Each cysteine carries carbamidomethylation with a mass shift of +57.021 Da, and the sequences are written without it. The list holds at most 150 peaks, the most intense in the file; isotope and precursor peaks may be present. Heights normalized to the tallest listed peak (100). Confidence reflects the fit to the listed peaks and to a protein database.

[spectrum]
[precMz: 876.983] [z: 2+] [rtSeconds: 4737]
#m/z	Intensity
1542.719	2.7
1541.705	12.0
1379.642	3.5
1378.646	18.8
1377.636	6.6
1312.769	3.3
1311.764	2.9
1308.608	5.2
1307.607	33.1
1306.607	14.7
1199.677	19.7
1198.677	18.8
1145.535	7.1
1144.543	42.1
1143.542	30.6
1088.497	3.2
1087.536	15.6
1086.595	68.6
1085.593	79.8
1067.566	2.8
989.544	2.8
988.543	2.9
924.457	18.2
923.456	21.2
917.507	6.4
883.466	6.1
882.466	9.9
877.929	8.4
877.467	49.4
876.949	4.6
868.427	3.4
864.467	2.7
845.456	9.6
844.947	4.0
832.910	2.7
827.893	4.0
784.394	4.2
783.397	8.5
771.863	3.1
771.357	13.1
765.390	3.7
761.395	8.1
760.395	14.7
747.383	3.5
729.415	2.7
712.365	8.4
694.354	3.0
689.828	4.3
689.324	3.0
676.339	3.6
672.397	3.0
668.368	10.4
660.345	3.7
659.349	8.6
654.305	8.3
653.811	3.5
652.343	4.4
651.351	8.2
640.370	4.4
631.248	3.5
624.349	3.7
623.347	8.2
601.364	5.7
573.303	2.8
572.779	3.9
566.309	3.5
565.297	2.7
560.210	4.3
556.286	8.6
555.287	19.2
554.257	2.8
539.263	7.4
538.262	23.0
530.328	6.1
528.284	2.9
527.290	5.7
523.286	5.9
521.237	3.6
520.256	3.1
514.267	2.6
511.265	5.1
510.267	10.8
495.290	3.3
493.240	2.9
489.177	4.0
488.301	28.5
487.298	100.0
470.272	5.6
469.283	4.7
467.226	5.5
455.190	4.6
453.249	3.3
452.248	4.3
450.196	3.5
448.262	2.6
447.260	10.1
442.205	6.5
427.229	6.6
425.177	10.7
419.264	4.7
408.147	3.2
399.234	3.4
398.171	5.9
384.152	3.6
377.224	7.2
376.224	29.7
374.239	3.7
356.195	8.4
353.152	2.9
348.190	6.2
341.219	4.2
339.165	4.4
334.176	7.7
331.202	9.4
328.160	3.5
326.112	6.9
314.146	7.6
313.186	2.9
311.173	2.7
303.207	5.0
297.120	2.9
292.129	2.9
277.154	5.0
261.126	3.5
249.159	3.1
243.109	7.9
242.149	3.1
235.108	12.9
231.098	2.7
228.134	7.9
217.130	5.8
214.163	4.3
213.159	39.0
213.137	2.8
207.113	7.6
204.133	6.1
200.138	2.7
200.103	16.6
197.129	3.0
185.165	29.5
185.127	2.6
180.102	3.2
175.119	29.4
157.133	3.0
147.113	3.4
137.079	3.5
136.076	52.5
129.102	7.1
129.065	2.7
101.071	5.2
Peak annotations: y1 +K at 147.113, y2 +G at 204.133, y3 +V at 303.207, y4 +A at 374.239, y5 +K[Formyl] at 530.328, y6 +A at 601.364, y7 +A at 672.397, y8 +G at 729.415, y10 +ST at 917.507, y11 +A at 988.543, y12 +P at 1085.593, y13 +I at 1198.677, y14 +I at 1311.764, b2 +GA at 129.065, b3 +A at 200.103, b4 +Q at 328.160, b5 +N at 442.205, b6 +I at 555.287, b7 +I at 668.368, y1-H2O at 129.102, y12-H2O at 1067.566, b5-NH3 at 425.177, b6-NH3 at 538.262, b7-NH3 at 651.351, a2 at 101.071, a6 at 527.290, internal AVG at 228.134, internal AQN at 314.146, internal NII at 341.219, internal QNI at 356.195, internal AQNI at 427.229, b6-NH3 iso1 at 539.263, b6 iso1 at 556.286, y11 iso1 at 989.544, y12 iso1 at 1086.595, y13 iso1 at 1199.677, y14 iso1 at 1312.769
What it could be:
- GAAQNIIPASTGAAK[Formyl]AVGK [90%]
Mods: formylation on K15 | Monoisotopic mass: 1751.9530 Da | Matched intensity: 28% | Observed mass: 1751.951 Da

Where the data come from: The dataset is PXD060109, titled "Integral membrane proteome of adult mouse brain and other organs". Sample species: Mus musculus. Recorded for this sample: genotype: wild type; material: skeletal muscle; extract: integral membrane fraction (carbonate-extracted); time: adult. Digest: trypsin.